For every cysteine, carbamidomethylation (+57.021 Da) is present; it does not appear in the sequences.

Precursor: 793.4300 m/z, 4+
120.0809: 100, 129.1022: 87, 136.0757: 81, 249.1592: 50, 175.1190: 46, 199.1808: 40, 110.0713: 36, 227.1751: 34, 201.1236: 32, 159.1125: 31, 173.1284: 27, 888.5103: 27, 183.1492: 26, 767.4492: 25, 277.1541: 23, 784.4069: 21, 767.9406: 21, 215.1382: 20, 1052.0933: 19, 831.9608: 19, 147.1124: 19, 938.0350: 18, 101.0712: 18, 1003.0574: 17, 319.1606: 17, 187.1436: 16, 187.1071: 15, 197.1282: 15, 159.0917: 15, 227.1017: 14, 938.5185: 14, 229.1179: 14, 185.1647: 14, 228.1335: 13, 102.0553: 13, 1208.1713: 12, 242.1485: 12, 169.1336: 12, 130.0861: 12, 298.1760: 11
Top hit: SVDPENNPTLVEVLEGVVRLPETVHTAVR isolated at M+1
P(correct): 90%
Molecular formula: C138H229N39O46; Bond coverage: 8 of 28; Neutral mass: 3169.691 Da (M+1 peak); Stretches of unproven order: S1-V2, D3-L10, V11-E12, G16-T23, V24-V28
Fragment ions: 175.1190 is y1 | 110.0713 is Imm-H | 159.1125 is a2 | 888.5103 is y16++ | 767.4492 is y14++ | 1052.0933 is y19++ | 831.9608 is y15++ | 938.0350 is y17++ | 187.1071 is b2 | 228.1335 is y6+++ | 102.0553 is Imm-E

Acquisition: Sample: Homo sapiens. Sample conditions: material: primary fibroblasts; treatment: untreated control; extract: nuclear protein fraction; method: LC-MS/MS Q Exactive, data-dependent, label-free. Protease used: trypsin. Ion dissociation was performed by HCD.